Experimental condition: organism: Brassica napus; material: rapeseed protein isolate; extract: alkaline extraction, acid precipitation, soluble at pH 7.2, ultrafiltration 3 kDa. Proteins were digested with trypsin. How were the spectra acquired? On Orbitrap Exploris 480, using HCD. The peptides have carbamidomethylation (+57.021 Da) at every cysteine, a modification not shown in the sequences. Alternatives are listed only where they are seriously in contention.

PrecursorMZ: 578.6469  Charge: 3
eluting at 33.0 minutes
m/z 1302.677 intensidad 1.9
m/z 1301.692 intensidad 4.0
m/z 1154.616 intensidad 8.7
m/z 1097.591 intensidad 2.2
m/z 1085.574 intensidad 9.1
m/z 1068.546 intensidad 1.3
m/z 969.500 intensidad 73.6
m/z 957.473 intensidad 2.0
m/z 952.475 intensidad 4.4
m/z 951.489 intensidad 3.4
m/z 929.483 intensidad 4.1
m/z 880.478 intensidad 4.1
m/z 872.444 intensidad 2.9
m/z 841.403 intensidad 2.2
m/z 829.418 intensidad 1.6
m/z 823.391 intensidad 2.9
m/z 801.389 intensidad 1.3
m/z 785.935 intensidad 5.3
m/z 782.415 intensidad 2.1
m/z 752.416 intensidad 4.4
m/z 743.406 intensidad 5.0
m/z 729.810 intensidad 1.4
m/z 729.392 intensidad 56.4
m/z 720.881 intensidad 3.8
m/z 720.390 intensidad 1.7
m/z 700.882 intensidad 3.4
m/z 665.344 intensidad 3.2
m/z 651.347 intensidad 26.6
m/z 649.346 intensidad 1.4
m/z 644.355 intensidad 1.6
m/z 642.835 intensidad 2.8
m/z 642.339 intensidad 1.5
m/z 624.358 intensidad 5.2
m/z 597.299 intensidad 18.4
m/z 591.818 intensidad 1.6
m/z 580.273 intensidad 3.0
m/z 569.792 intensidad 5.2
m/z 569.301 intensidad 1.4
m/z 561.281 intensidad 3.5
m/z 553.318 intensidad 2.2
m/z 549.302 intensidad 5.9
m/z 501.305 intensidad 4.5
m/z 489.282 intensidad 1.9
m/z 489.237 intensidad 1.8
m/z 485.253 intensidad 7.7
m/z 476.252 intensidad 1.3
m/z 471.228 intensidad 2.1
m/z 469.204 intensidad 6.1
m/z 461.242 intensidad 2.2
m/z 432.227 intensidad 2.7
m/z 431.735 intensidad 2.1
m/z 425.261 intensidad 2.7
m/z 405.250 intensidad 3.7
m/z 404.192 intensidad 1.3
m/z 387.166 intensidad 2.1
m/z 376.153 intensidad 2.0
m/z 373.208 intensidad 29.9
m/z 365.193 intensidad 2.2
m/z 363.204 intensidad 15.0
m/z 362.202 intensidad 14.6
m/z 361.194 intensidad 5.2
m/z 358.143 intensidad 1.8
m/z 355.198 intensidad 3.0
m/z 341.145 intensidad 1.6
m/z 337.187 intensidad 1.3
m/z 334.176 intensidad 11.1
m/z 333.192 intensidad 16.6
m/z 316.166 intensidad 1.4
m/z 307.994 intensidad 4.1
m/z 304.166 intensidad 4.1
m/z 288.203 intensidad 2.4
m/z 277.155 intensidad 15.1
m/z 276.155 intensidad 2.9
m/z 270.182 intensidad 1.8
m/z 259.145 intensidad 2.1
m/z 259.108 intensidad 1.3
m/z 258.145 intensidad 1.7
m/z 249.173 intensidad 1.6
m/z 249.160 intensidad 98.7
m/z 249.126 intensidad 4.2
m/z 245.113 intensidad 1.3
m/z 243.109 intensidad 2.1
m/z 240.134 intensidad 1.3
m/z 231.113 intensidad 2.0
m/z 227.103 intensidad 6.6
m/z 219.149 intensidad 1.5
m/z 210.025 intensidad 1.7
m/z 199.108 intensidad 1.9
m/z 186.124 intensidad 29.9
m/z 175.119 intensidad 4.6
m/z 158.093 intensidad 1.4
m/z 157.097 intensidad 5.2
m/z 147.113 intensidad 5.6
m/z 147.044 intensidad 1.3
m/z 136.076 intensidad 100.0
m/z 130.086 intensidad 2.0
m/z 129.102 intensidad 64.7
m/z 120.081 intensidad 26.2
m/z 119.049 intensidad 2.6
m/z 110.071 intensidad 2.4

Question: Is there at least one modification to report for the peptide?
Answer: Nope.

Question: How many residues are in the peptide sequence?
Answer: It has 15 residues.

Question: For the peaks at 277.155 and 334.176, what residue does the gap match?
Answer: Peak-to-peak difference 57.021; matches glycine (G), residue mass 57.021.

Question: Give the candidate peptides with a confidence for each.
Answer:
- YIGVFGKPENQKPEK - 99%

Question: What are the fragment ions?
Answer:
* 120.081 = imm. F
* 129.102 = y1-H2O
* 130.086 = y1-NH3
* 136.076 = imm. Y
* 147.113 = y1
* 157.097 = int. GV
* 186.124 = int. GK
* 199.108 = int. PE-CO
* 227.103 = int. PE
* 243.109 = int. NQ
* 249.160 = a2
* 258.145 = y2-H2O
* 259.145 = b2-H2O
* 270.182 = int. IGV
* 276.155 = y2
* 277.155 = b2
* 304.166 = int. GVF
* 316.166 = b3-H2O
* 333.192 = int. FGK
* 334.176 = b3
* 341.145 = int. PEN
* 355.198 = y3-H2O
* 363.204 = y6-H2O++
* 373.208 = y3
* 469.204 = int. PENQ
* 476.252 = y8-H2O++
* 485.253 = y8++
* 501.305 = y4
* 549.302 = y9++
* 569.301 = y10-NH3++
* 597.299 = int. PENQK
* 642.339 = y11-H2O++
* 642.835 = y11-NH3++
* 651.347 = y11++
* 700.882 = y12++
* 720.390 = y13-H2O++
* 720.881 = b13-H2O++
* 729.392 = y13++
* 743.406 = y6
* 785.935 = y14++
* 872.444 = y7
* 951.489 = y8-H2O
* 952.475 = y8-NH3
* 969.500 = y8
* 1097.591 = y9
* 1154.616 = y10
* 1301.692 = y11
Probably co-isolated: EFQQAQHLR (2+), giving y1 175.119, y2 288.203, y3 425.261, y4 553.318, y5 624.358, y6 752.416, y7 880.478